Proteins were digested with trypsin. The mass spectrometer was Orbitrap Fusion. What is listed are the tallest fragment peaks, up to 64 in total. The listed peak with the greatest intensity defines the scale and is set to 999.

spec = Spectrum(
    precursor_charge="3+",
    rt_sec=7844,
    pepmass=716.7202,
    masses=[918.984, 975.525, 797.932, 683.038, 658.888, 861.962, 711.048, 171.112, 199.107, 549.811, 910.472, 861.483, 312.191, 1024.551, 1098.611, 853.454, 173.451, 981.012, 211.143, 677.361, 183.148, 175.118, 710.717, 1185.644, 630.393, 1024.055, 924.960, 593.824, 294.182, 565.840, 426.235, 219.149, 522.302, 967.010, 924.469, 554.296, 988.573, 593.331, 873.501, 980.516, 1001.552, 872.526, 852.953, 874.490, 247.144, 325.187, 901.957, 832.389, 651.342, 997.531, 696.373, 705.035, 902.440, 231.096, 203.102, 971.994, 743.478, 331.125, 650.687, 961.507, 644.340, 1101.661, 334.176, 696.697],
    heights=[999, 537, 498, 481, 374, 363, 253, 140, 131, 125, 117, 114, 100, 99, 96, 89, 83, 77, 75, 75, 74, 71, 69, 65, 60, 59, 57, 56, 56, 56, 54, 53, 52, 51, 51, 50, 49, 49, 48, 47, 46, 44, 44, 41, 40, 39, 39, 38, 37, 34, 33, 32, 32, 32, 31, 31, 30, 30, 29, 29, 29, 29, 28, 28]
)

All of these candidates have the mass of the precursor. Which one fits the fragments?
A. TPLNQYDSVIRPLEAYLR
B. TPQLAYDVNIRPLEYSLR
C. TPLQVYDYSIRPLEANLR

Answer: A, TPLNQYDSVIRPLEAYLR.

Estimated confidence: 99%
Fragment ions: 171.112: a2, 175.118: y1, 183.148: PL-28 internal, 199.107: b2, 211.143: PL internal, 294.182: b3-18, 312.191: b3, 325.187: PLN internal, 426.235: b4, 522.302: y4, 554.296: b5, 565.840: y9^2+, 644.340: b11^2+, 650.687: y16^3+, 651.342: y5, 658.888: y11^2+, 683.038: y17^3+, 710.717: precursor-18^3+, 711.048: precursor-17^3+, 797.932: y13^2+, 832.389: b7, 852.953: y14-18^2+, 853.454: y14-17^2+, 861.483: y7, 861.962: y14^2+, 910.472: y15-17^2+, 918.984: y15^2+, 967.010: y16-17^2+, 975.525: y16^2+, 1024.055: y17^2+, 1024.551: y17^2+ iso1
Apparently also in the isolation window: VFSPEELTAALVR (2+, m/z 716.40): 247.144: b2, 334.176: b3, 630.393: y6, 743.478: y7, 1098.611: y10, 1185.644: y11